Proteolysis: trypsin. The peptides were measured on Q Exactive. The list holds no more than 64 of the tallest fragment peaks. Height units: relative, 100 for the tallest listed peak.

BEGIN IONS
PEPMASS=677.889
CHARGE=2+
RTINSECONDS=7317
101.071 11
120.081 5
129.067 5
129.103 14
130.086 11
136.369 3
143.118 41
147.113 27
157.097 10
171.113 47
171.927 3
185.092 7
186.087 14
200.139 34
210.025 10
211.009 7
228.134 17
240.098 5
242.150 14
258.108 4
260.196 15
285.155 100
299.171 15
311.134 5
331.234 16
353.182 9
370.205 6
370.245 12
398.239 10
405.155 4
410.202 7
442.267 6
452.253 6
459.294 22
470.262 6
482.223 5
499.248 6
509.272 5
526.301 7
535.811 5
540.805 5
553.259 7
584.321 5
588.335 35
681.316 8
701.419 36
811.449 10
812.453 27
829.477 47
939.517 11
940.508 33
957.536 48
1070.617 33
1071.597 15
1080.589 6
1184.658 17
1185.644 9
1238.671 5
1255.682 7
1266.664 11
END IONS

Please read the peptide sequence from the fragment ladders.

The uncharged mass of the precursor at m/z 677.889 (2+) is 1353.763 Da.

y ladder, starting at 19.018 for water plus a proton, read from the C-terminus:
y1 147.113: +128.095 = K
y2 260.196: +113.083 = L/I
y3 331.234: +71.038 = A
y4 459.294: +128.060 = Q
y5 588.335: +129.041 = E
y6 701.419: +113.084 = L/I
y7 829.477: +128.058 = Q
y8 957.536: +128.059 = Q
y9 1070.617: +113.081 = L/I
y10 1184.658: +114.041 = N
Last y ion to whole peptide (MH+): 170.11 = tentatively A + V, or G + L/I, order unknown

b-ion ladder, read starting at the N-terminus, from a single proton (1.007):
b2 171.113: +170.106 = tentatively A + V, or G + L/I, order unknown
b3 285.155: +114.042 = N
b4 398.239: +113.084 = L/I
b5 526.301: +128.062 = Q

These steps get as far as [170.106 Da]NLQQLEQALK, leaving the gaps open. Each L may be isoleucine.

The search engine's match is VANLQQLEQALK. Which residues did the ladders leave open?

Gap 170.106 -> VA (170.106)
Calculated mass 1353.762 Da; observed 1353.763 Da.

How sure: confident, 99%
Annotation:
285.155,b3
957.536,y8
829.477,y7
171.113,b2
143.118,a2
701.419,y6
588.335,y5
200.139,internal NL-28
1070.617,y9
940.508,y8-17
812.453,y7-17
147.113,y1
459.294,y4
228.134,internal NL
1184.658,y10
331.234,y3
260.196,y2
299.171,internal ANL
242.150,internal LQ
129.103,y1-18
186.087,internal AN
370.245,a4
101.071,immonium Q
939.517,y8-18
130.086,y1-17
398.239,b4
526.301,b5
470.262,y8-18^2
442.267,y4-17
499.248,internal QQLE
1238.671,y11-17
535.811,y9^2
240.098,internal EQ-18
509.272,b5-17
584.321,y10-17^2
258.108,internal EQ